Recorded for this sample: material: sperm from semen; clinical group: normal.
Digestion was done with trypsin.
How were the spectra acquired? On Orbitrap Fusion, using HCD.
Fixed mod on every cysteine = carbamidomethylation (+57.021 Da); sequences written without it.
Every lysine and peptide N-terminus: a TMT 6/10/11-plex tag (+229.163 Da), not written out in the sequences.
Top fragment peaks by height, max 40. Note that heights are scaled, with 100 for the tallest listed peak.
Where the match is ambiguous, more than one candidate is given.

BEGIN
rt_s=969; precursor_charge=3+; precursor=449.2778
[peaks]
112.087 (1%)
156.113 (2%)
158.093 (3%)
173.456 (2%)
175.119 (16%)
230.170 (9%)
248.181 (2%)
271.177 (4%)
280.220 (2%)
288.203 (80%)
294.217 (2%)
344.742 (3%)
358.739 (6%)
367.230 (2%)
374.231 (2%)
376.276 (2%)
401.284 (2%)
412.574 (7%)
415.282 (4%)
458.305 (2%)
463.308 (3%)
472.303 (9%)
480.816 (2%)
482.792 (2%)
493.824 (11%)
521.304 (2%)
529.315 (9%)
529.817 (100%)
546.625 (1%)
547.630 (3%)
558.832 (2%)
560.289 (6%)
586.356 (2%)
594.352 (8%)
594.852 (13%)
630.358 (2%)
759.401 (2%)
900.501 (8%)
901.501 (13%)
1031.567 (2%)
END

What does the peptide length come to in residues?
Peptide length = 7 residues.

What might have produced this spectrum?
KELNDIR
Conf.: near certain

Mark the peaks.
529.817 = b5²⁺; 288.203 = y2; 175.119 = y1; 472.303 = b4²⁺; 230.170 = tag ion; 358.739 = b2²⁺; 271.177 = y2-NH3; 415.282 = b3²⁺; 158.093 = y1-NH3; 521.304 = b5-NH3²⁺; 586.356 = b6²⁺; 630.358 = y5; 759.401 = y6; 294.217 = b1²⁺; 112.087 = imm(R-NH3)